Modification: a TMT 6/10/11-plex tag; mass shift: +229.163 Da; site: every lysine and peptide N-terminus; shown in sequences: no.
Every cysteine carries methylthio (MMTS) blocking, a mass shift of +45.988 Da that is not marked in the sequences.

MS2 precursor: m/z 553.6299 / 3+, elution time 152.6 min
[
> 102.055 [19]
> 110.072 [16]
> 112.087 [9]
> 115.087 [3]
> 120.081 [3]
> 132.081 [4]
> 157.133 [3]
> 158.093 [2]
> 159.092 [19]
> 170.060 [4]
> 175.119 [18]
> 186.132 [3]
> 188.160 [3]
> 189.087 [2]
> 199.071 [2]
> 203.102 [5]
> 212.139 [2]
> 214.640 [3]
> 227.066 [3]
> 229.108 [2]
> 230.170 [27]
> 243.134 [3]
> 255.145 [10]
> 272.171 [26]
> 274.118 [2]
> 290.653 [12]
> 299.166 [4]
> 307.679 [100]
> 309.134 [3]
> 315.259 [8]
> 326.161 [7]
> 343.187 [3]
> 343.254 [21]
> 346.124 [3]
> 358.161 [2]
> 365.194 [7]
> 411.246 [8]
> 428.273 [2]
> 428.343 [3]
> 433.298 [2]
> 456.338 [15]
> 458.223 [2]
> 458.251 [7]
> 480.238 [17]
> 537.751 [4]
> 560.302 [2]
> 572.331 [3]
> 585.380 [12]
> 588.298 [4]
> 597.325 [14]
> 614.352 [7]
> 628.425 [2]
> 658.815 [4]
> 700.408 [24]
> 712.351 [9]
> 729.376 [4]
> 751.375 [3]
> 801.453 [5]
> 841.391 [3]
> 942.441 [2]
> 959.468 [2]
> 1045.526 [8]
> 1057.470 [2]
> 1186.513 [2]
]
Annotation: 102.055 is immonium E, 112.087 is immonium R-NH3, 158.093 is y1-NH3, 159.092 is immonium W, 175.119 is y1, 214.640 is y3++, 230.170 is tag ion, 243.134 is internal-IE, 255.145 is y2-NH3, 272.171 is y2, 299.166 is y4-NH3++, 307.679 is y4++, 315.259 is a1, 343.187 is internal-WR, 343.254 is b1, 346.124 is internal-EDT, 358.161 is internal-IED, 365.194 is y5++, 411.246 is y3-NH3, 428.273 is y3, 428.343 is a2, 456.338 is b2, 480.238 is y7++, 537.751 is y8++, 585.380 is b3, 597.325 is y4-NH3, 614.352 is y4, 658.815 is y10++, 700.408 is b4, 712.351 is y5-NH3, 729.376 is y5, 801.453 is b5, 841.391 is y6-NH3, 942.441 is y7-NH3, 959.468 is y7, 1045.526 is b7, 1057.470 is y8-NH3, 1186.513 is y9-NH3
Call: LIEDTEDWRPR
Reliability: almost certain
PTMs: only the fixed ones
Formula: C70[13C]4H116N19[15N]O23
Calculated mass: 1657.8627 Da
Explained intensity: 80%
Bonds covered: 10 of 10
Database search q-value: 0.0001
Protein's organism: Oryctolagus cuniculus
Neutral mass: 1657.868 Da

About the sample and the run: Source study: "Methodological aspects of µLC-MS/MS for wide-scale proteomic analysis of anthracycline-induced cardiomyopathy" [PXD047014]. Sample origin: Oryctolagus cuniculus. Recorded for this sample: strain: New Zealand White; material: left ventricular myocardium; tmt channels: daunorubicin-treated and saline control, 3 animals each. Digestion enzyme: trypsin. Fragment spectra were generated by HCD and measured on Q Exactive.